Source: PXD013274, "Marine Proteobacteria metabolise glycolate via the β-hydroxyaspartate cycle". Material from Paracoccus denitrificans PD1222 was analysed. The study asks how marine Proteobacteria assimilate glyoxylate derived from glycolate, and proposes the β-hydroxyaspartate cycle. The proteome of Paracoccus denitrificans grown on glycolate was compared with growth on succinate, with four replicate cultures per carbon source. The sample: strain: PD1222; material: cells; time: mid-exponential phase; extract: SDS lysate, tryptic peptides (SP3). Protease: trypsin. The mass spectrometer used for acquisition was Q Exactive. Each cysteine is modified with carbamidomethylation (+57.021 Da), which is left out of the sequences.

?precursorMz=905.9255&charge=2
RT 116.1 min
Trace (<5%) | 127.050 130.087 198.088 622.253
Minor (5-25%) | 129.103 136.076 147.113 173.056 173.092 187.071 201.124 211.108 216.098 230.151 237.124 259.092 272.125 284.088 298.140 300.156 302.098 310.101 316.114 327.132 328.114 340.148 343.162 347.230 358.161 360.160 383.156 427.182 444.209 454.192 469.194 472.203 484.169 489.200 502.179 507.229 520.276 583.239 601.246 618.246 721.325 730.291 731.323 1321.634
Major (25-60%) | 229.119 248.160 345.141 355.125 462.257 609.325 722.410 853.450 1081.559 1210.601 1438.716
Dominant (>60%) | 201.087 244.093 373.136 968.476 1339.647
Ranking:
1) GDAEVEEIDMLFDVTK [almost certain]
Modified residues: none | Chemical formula: C78H123N17O30S | Precursor mass error: +1.2 ppm | Explained intensity: 85% | Bonds covered: 14 of 15 | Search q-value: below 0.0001 | Species: Paracoccus denitrificans | Observed mass: 1809.836 Da
Ion assignments: 129.103 = y1-H2O | 130.087 = y1-NH3 | 147.113 = y1 | 173.056 = b2 | 173.092 = int. AE-CO | 187.071 = int. DA | 201.087 = int. AE | 201.124 = int. VT | 211.108 = int. EV-H2O | 216.098 = a3 | 229.119 = int. EV | 230.151 = y2-H2O | 244.093 = b3 | 248.160 = y2 | 259.092 = int. EE | 300.156 = int. AEV | 316.114 = int. DAE | 340.148 = int. EVE-H2O | 345.141 = a4 | 347.230 = y3 | 355.125 = b4-H2O | 358.161 = int. EVE | 360.160 = int. IDM | 373.136 = b4 | 444.209 = a5 | 454.192 = b5-H2O | 462.257 = y4 | 472.203 = b5 | 489.200 = int. EIDM | 507.229 = int. DMLF | 583.239 = b6-H2O | 601.246 = b6 | 609.325 = y5 | 722.410 = y6 | 730.291 = b7 | 853.450 = y7 | 968.476 = y8 | 1081.559 = y9 | 1210.601 = y10 | 1321.634 = y11-H2O | 1339.647 = y11 | 1438.716 = y12